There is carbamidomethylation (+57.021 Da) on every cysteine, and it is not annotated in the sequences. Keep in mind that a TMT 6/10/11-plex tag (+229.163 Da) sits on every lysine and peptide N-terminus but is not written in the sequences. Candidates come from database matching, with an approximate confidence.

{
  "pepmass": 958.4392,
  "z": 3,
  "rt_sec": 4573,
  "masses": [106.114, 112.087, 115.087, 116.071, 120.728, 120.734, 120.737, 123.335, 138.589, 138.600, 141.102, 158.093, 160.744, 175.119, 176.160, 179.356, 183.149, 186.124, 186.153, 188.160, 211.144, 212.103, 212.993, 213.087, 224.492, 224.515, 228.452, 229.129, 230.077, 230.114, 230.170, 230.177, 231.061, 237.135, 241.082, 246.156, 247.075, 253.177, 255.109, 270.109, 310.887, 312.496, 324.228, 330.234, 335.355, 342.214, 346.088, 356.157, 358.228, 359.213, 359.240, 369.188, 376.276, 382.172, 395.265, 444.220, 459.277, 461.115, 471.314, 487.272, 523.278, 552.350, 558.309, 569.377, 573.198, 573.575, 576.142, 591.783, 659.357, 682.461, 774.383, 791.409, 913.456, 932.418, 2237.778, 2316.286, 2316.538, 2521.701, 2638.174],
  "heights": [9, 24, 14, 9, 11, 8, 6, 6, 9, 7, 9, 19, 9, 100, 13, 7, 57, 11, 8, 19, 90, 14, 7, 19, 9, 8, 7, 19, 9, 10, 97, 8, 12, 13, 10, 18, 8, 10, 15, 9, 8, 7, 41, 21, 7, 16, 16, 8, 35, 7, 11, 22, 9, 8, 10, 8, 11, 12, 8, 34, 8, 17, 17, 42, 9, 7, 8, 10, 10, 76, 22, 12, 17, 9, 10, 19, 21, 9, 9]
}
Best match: QEATDRPDGGMDNDDDDDIPLLAR
Estimated confidence: fairly high
Other candidates: none close
Modified residues: only the fixed ones | Cleavages seen: 10 of 23 | Protein: DNA topoisomerase 1 (Top1, P30189) | Protein positions: 339-362
Fragment ions:
ion	m/z
immonium R-NH3	112.09
y1-NH3	158.09
y1	175.12
y2-NH3	229.13
internal DGG	230.08
intact tag	230.17
y2	246.16
internal PDG	270.11
internal IPL	324.23
a1	330.23
y3-NH3	342.21
internal DDD	346.09
b1	358.23
y3	359.24
internal DRP	369.19
internal PLLA	395.27
internal ATDR	444.22
a2	459.28
internal DDDD	461.12
b2	487.27
y5-NH3	552.35
b3	558.31
y5	569.38
internal PDGGMD	573.20
b9-NH3++	591.78
b4	659.36
y6	682.46
b5	774.38
b6-NH3	913.46

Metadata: Source species: Drosophila melanogaster. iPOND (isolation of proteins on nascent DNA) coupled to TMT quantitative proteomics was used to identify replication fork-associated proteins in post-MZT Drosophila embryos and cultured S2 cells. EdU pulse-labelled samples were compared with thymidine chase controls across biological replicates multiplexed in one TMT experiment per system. Sample conditions: material: whole embryos; time: 3-5 h after egg laying (post-MZT); extract: iPOND streptavidin pull-down of EdU-labelled nascent chromatin; multiplexed conditions: EdU pulse and thymidine chase replicates. Protease used: trypsin. Fragmentation was carried out by HCD.